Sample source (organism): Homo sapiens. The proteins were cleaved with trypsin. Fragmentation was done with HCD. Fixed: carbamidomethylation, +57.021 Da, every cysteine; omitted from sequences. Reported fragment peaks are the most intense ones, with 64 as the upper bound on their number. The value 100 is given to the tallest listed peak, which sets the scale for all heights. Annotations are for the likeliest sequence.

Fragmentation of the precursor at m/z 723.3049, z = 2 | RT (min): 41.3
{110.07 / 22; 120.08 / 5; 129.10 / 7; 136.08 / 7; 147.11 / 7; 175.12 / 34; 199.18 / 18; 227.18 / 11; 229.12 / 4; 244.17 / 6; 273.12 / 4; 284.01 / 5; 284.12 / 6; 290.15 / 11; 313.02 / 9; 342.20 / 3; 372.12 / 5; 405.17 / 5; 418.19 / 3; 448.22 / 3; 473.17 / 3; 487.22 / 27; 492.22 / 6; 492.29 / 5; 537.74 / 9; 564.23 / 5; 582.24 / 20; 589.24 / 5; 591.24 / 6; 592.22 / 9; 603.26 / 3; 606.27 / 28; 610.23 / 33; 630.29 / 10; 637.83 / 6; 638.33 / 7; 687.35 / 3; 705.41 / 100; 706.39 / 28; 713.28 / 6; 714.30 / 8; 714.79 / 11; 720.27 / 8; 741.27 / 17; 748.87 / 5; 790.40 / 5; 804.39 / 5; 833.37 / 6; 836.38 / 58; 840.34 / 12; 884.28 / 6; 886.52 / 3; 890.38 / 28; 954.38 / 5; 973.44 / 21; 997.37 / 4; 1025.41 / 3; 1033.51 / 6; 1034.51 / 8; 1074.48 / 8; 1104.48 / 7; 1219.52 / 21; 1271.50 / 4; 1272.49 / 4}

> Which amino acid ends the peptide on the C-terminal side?
Arginine, symbol R.

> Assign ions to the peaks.
mz,ion
175.12,y1
290.15,y2
492.22,y4
606.27,y5
836.38,y7
973.44,y8
487.22,y8^2
1074.48,y9
537.74,y9^2
603.26,y10^2
372.12,b3
473.17,b4
610.23,b5
741.27,b6
840.34,b7
954.38,b8
1025.41,b9
1271.50,b11
273.12,y2-17
589.24,y5-17
592.22,b5-18
582.24,a5
713.28,a6
714.30,p-18^2
714.79,p-17^2
110.07,imm. H

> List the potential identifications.
  [Gln->pyro-Glu]-QEMTHMVNAMDR (confidence 0.99)

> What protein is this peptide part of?
Receptor-type tyrosine-protein phosphatase kappa (PTPRK, Q15262), residues 792 to 803.